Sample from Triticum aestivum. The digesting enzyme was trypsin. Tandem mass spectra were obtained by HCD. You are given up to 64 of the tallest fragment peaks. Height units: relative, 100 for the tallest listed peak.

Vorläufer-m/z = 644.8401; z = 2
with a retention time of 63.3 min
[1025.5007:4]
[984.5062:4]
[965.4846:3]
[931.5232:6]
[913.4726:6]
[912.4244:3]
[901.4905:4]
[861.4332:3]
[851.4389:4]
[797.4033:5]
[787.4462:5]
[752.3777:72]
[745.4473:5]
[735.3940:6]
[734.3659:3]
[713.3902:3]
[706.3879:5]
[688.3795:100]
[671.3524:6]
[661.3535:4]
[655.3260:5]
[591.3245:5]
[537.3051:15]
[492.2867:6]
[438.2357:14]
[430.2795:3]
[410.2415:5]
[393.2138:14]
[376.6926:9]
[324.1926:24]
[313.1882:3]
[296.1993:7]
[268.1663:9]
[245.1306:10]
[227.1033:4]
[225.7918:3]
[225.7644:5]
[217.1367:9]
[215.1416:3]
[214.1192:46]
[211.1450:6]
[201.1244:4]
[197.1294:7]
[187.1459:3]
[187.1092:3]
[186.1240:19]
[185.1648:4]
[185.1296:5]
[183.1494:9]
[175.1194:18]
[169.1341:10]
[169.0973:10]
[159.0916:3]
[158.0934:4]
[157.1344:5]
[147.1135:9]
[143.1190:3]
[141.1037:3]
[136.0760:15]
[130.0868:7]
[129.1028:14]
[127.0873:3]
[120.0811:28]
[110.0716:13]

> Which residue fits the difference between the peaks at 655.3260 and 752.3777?
The spacing comes out at 97.0517. That corresponds to proline (P), residue mass 97.0528.

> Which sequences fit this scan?
(-17.03)-QIVNVPSFM(+15.99)VR
Chance of being right: 0.99

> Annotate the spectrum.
[(175.1194, "y1"), (655.3260, "y5"), (752.3777, "y6"), (376.6926, "y6²⁺"), (851.4389, "y7"), (965.4846, "y8"), (324.1926, "b3"), (438.2357, "b4"), (537.3051, "b5"), (158.0934, "y1-NH3"), (591.3245, "y5-CH4SO"), (688.3795, "y6-CH4SO"), (734.3659, "y6-H2O"), (787.4462, "y7-CH4SO"), (901.4905, "y8-CH4SO"), (197.1294, "a2"), (296.1993, "a3"), (410.2415, "a4"), (313.1882, "int VNV"), (120.0811, "F immonium")]

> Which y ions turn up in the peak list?
y1, y5, y6, y7 and y8.

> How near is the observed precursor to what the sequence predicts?
Using the theoretical m/z of 644.8395, one obtains an error of +0.9 ppm.